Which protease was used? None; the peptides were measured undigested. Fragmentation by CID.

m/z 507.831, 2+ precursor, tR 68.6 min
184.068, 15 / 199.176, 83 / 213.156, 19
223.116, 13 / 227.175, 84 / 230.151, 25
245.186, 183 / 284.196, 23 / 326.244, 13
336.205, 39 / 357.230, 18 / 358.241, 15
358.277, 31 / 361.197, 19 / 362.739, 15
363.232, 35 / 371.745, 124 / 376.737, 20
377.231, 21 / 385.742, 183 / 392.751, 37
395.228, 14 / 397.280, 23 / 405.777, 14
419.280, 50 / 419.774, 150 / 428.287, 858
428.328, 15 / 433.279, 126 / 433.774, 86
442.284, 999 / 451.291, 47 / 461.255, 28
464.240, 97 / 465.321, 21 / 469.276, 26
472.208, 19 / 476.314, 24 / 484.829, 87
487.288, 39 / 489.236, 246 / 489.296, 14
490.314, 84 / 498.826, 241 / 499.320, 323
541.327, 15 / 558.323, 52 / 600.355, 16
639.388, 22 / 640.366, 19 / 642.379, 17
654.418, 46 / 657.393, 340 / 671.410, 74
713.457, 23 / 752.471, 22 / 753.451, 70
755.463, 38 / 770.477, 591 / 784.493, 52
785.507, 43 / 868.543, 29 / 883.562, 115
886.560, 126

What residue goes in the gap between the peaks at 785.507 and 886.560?
Taking the difference yields 101.053, in agreement with threonine (T), residue mass 101.048.

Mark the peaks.
227.18 y2-H2O; 230.15 b2; 245.19 y2; 284.20 int. AVL; 326.24 int. VLL; 358.24 b3; 376.74 b7-H2O++; 377.23 b7-NH3++; 385.74 b7++; 397.28 int. AVLL; 433.28 b8-H2O++; 433.77 b8-NH3++; 442.28 b8++; 469.28 b4-H2O; 487.29 b4; 498.83 p-H2O++; 499.32 p-NH3++; 558.32 b5; 639.39 b6-H2O; 640.37 b6-NH3; 657.39 b6; 752.47 b7-H2O; 753.45 b7-NH3; 770.48 b7; 785.51 y7; 868.54 y8-H2O; 883.56 b8; 886.56 y8

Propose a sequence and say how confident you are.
{"KTKEAVLLL": "confident, 99%"}

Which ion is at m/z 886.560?
Ion: y8. m/z: 886.560. Corresponds to the last 8 residues (TKEAVLLL), charge 1+.

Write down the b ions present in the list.
b2, b3, b4, b5, b6, b7 and b8.